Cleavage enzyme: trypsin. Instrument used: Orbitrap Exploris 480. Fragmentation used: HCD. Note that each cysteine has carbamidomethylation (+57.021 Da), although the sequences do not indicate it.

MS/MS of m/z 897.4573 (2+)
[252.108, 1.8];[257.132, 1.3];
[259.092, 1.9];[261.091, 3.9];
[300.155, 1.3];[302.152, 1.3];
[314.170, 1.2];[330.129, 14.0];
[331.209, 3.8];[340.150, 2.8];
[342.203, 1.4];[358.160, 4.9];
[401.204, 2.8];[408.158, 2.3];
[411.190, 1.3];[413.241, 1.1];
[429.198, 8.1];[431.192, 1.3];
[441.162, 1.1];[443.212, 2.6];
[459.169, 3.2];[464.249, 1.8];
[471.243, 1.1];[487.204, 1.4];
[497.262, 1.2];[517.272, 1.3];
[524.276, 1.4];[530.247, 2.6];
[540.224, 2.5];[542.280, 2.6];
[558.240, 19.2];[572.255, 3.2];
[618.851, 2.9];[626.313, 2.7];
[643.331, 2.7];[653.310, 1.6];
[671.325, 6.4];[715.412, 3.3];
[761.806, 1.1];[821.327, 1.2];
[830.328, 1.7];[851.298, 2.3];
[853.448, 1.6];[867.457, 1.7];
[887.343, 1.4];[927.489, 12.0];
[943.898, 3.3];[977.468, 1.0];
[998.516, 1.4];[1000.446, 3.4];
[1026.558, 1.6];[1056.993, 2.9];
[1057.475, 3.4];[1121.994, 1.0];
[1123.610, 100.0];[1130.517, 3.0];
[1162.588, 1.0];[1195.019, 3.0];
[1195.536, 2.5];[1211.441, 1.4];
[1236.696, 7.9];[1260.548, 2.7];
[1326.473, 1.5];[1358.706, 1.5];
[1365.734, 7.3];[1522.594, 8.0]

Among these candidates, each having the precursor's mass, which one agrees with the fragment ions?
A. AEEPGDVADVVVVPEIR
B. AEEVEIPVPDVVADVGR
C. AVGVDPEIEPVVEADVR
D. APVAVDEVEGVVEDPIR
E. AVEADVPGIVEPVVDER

Final answer: B, AEEVEIPVPDVVADVGR. Matches (b and y ions) = 1 for A, 14 for B, 0 for C, 0 for D and 1 for E.

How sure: very likely, 90%
Peak assignments: int EE 259.092 | int DVV 314.170 | b3 330.129 | y3 331.209 | int EEV-H2O 340.150 | int VEI 342.203 | int EEV 358.160 | a4 401.204 | b4-H2O 411.190 | b4 429.198 | y9++ 464.249 | int EVEI 471.243 | int EEVE 487.204 | y5 517.272 | a5 530.247 | b5-H2O 540.224 | b5 558.240 | y12++ 618.851 | a6 643.331 | b6-H2O 653.310 | b6 671.325 | y7 715.412 | y9 927.489 | y10 1026.558 | y11 1123.610 | y12 1236.696 | y13 1365.734